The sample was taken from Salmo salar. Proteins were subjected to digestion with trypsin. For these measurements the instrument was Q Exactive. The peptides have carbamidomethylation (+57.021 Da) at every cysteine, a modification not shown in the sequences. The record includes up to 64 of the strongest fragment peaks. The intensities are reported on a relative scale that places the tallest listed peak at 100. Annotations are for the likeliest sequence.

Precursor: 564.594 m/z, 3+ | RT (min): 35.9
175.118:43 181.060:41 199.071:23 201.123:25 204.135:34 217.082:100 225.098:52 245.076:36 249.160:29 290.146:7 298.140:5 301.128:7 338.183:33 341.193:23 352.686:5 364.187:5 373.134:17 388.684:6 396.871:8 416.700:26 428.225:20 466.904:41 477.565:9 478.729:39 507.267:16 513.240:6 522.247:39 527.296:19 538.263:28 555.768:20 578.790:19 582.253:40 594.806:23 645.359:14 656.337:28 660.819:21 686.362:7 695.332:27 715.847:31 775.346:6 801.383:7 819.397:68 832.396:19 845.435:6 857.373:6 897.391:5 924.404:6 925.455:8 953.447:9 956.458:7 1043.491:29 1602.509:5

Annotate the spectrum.
int(IS) (201.123), y2+ (204.135), a2+ (217.082), int(SH) (225.098), b2+ (245.076), int(HY) (301.128), int(ISH) (338.183), y3+ (341.193), int(YIS) (364.187), b3+ (373.134), y4+ (428.225), y8++ (478.729), y9-H2O++ (513.240), y9++ (522.247), y5+ (527.296), y10++ (578.790), y6+ (656.337), y12-NH3++ (715.847), y7-H2O+ (801.383), y7+ (819.397), y8+ (956.458), y9+ (1043.491)

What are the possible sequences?
DEQYISHYEVSHGK, 99%